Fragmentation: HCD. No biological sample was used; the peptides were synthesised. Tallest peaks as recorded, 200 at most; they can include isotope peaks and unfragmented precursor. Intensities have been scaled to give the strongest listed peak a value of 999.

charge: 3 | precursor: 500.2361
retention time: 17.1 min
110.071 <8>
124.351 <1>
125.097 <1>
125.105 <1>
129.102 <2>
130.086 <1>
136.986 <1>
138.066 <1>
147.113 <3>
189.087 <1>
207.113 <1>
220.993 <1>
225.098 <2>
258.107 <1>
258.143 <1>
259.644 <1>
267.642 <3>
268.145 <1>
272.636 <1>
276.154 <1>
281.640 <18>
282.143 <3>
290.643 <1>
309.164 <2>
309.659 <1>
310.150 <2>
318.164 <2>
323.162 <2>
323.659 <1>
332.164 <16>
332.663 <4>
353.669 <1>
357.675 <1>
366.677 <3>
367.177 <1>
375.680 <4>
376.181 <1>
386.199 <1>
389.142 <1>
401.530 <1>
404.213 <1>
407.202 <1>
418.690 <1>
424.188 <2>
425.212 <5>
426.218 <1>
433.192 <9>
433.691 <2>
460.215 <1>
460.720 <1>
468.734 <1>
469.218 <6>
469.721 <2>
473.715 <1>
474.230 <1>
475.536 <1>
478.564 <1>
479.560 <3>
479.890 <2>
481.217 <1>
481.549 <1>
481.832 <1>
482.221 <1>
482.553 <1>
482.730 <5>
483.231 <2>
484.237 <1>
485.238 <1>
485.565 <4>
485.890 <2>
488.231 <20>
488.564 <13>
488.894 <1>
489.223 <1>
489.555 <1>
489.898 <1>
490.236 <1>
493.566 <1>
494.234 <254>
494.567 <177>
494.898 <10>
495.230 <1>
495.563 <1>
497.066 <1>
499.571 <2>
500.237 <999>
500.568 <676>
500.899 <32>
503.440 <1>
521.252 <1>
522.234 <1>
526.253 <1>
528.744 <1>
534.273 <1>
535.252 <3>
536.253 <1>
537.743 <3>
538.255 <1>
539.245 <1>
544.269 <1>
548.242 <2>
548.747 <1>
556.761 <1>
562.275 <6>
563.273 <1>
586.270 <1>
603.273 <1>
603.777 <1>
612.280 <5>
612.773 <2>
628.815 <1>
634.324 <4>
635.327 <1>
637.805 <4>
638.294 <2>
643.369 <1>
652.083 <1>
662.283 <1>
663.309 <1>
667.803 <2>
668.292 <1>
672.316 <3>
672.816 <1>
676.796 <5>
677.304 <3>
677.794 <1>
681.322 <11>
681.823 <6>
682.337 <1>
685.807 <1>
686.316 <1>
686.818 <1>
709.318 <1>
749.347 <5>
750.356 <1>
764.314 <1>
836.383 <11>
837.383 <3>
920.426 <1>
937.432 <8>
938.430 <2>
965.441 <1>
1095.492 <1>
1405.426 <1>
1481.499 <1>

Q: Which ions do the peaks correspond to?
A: 147.113 (y1 +K); 276.154 (y2 +E); 404.213 (y3 +Q); 535.252 (y4 +M); 634.324 (y5 +V); 749.347 (y6 +D); 836.383 (y7 +S); 418.690 (y7 2+); 937.432 (y8 +T); 469.218 (y8 2+); 537.743 (y9 2+ +H); 637.805 (y11 2+ +SL); 681.322 (y12 2+ +S); 225.098 (b2 +HS); 425.212 (b4 +SL); 562.275 (b5 +H); 281.640 (b5 2+); 663.309 (b6 +T); 332.164 (b6 2+); 375.680 (b7 2+ +S); 433.192 (b8 2+ +D); 482.730 (b9 2+ +V); 1095.492 (b10 +M); 548.242 (b10 2+); 612.280 (b11 2+ +Q); 676.796 (b12 2+ +E); 129.102 (y1-H2O); 130.086 (y1-NH3); 258.143 (y2-H2O); 386.199 (y3-H2O); 460.215 (y8-H2O 2+); 528.744 (y9-H2O 2+); 672.316 (y12-H2O 2+); 407.202 (b4-H2O); 544.269 (b5-H2O); 272.636 (b5-H2O 2+); 323.162 (b6-H2O 2+); 366.677 (b7-H2O 2+); 424.188 (b8-H2O 2+); 473.715 (b9-H2O 2+); 539.245 (b10-H2O 2+); 603.273 (b11-H2O 2+); 667.803 (b12-H2O 2+); 668.292 (b12-NH3 2+); 635.327 (a6); 494.234 (precursor-H2O 3+); 500.237 (precursor 3+); 189.087 (internal TS); 258.107 (internal QE); 110.071 (Imm-H); 282.143 (b5 2+ M+1); 332.663 (b6 2+ M+1); 367.177 (b7-H2O 2+ M+1); 376.181 (b7 2+ M+1); 426.218 (b4 M+1); 433.691 (b8 2+ M+1); 460.720 (y8-H2O 2+ M+1); 469.721 (y8 2+ M+1); 483.231 (b9 2+ M+1); 494.567 (precursor-H2O 3+ M+1); 494.898 (precursor-H2O 3+ M+2); 495.230 (precursor-H2O 3+ M+3); 500.568 (precursor 3+ M+1); 500.899 (precursor 3+ M+2); 536.253 (y4 M+1); 548.747 (b10 2+ M+1); 563.273 (b5 M+1); 603.777 (b11-H2O 2+ M+1); 672.816 (y12-H2O 2+ M+1); 677.304 (b12 2+ M+1); 681.823 (y12 2+ M+1); 750.356 (y6 M+1); 837.383 (y7 M+1); 938.430 (y8 M+1)

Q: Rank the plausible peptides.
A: HSSLHTSDVMQEK
Certainty: 99%

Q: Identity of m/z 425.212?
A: Identity of m/z 425.212: b4 - the first 4 residues (HSSL), charge 1+.

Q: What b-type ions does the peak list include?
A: b2, b4, b5, b6, b7, b8, b9, b10, b11 and b12.

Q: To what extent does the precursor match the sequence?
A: theoretical_mz=500.2367; error=-1.1 ppm.

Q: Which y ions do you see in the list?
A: y1, y2, y3, y4, y5, y6, y7, y8, y9, y11 and y12.